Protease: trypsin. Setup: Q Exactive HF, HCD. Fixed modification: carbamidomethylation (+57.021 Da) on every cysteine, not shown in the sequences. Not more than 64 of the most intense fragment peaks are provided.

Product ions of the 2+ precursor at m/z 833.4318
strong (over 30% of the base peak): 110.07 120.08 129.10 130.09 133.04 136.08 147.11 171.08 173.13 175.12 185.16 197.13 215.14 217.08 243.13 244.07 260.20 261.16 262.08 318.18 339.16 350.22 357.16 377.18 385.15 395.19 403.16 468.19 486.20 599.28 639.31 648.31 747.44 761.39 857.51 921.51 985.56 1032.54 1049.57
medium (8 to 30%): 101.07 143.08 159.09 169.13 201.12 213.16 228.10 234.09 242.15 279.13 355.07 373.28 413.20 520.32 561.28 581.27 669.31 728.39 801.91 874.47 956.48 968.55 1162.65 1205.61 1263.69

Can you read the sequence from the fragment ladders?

Charge 2+ and m/z 833.4318 put the neutral mass of the precursor at 1664.849 Da.

Reading the y ions from the C-terminus, with water plus a proton (19.018) as the start:
y1 147.11: +128.09 = K
y2 260.20: +113.09 = L/I
y3 373.28: +113.08 = L/I
y4 520.32: +147.04 = M(+15.99)
y(n) 747.44: +227.12 = a gap consistent with A + R, or L/I + N, or Q + V
y(n) 921.51: +174.07 = possibly S + S
y(n) 1049.57: +128.06 = Q
y(n) 1162.65: +113.08 = L/I
y(n) 1263.69: +101.04 = T
MH+ - last y ion: 402.17 = an unresolved gap

The b ladder begins at 1.007 (a proton) and is read from the N-terminus:
b2 243.13: +242.12 = a gap consistent with E + L/I, or K + N
b3 403.16: +160.03 = C(+57.02)

From these steps alone: <gap 242.12>CTLQ<gap 174.07><gap 227.12>M(ox)LLK. L stands for leucine or isoleucine, which have the same mass.

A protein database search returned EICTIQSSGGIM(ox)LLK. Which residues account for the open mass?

EI weighs 242.127, for the gap of 242.12.
SS weighs 174.064, for the gap of 174.07.
GGI weighs 227.127, for the gap of 227.12.
Its calculated mass is 1664.848 Da, and the precursor gives 1664.849.

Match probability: 99%
Fragment ions: 101.07 (Imm-Q) | 129.10 (y1-H2O) | 130.09 (y1-NH3) | 133.04 (Imm-C(cam)) | 147.11 (y1) | 215.14 (a2) | 243.13 (b2) | 260.20 (y2) | 373.28 (y3) | 385.15 (b3-H2O) | 403.16 (b3) | 486.20 (b4-H2O) | 520.32 (y4) | 599.28 (b5-H2O) | 747.44 (y7) | 857.51 (y9-CH4SO) | 921.51 (y9) | 985.56 (y10-CH4SO) | 1032.54 (y10-NH3) | 1049.57 (y10) | 1162.65 (y11) | 1263.69 (y12)